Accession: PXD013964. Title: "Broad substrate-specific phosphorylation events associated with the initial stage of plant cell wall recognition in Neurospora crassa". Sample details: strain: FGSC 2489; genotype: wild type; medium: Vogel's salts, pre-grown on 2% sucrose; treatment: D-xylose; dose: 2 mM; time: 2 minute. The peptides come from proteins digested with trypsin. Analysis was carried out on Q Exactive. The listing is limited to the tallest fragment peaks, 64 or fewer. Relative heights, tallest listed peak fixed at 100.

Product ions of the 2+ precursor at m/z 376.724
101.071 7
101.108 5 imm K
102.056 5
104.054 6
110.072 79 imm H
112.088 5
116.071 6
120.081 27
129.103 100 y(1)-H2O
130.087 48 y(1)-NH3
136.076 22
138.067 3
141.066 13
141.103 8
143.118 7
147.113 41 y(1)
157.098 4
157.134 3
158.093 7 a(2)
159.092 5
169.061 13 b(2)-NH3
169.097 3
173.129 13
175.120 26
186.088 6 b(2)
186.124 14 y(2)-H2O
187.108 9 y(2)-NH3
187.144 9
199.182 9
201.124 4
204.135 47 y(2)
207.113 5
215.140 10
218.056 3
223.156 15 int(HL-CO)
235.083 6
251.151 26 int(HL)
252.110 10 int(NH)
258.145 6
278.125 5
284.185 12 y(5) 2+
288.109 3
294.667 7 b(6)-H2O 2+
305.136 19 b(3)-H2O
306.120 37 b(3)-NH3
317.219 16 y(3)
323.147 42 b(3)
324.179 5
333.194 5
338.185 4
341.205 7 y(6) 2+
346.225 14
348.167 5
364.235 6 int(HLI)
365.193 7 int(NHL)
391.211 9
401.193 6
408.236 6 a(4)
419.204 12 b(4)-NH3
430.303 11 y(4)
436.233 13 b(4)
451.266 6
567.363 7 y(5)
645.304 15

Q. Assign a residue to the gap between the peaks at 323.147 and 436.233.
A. The separation is 113.086, consistent with leucine or isoleucine (L/I) at residue mass 113.084.

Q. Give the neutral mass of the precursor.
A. 751.433 Da, which is the difference m/z − 1.00728 multiplied by 2.

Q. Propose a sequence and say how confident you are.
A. {"ANHLIGK": 0.99}

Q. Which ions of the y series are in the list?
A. y1, y2, y3, y4, y5 and y6.

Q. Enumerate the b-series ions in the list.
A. b2, b3 and b4.